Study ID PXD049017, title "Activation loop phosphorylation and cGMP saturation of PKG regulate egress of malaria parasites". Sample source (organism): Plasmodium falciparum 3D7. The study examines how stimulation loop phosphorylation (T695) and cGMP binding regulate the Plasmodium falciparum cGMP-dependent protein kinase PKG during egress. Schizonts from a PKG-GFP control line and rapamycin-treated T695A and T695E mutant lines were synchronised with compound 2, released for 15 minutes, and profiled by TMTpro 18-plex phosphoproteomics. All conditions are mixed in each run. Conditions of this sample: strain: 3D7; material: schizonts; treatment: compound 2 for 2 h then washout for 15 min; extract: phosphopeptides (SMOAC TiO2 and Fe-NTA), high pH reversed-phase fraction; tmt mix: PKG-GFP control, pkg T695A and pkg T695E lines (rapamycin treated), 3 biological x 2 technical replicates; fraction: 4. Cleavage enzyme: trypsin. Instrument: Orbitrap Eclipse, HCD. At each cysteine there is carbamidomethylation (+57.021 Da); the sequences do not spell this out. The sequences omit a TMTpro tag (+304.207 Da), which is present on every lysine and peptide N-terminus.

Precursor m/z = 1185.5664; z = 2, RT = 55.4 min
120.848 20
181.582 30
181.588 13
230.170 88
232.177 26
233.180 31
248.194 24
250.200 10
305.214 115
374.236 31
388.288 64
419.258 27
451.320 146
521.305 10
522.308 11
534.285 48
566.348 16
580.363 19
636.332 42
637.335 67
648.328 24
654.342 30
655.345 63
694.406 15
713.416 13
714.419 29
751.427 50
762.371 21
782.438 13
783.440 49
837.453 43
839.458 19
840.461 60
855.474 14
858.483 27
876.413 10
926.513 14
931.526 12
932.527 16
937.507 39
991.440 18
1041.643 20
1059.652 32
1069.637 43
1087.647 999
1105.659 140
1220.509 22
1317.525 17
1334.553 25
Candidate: NDNNNDNDNVWGNEK
Est. probability: 0.99
Modifications: only the fixed ones; Formula: C85[13C]14H150N26[15N]4O37; Monoisotopic mass: 2369.1129 Da; Matched intensity: 22%; From protein: Deoxyhypusine synthase (PF3D7_1412600, Q8ILW8); Residues: 259-273; Protein's organism: Plasmodium falciparum
Peak labels:
120.848 20 none
181.582 30 none
181.588 13 none
230.170 88 none
232.177 26 none
233.180 31 none
248.194 24 none
250.200 10 none
305.214 115 cleaved tag
374.236 31 none
388.288 64 none
419.258 27 b1
451.320 146 y1
521.305 10 none
522.308 11 none
534.285 48 b2
566.348 16 none
580.363 19 y2
636.332 42 none
637.335 67 none
648.328 24 b3
654.342 30 none
655.345 63 none
694.406 15 y3
713.416 13 none
714.419 29 none
751.427 50 y4
762.371 21 b4
782.438 13 none
783.440 49 none
837.453 43 none
839.458 19 none
840.461 60 none
855.474 14 none
858.483 27 none
876.413 10 b5
926.513 14 none
931.526 12 none
932.527 16 none
937.507 39 y5
991.440 18 b6
1041.643 20 none
1059.652 32 none
1069.637 43 none
1087.647 999 none
1105.659 140 none
1220.509 22 b8
1317.525 17 b9-NH3
1334.553 25 b9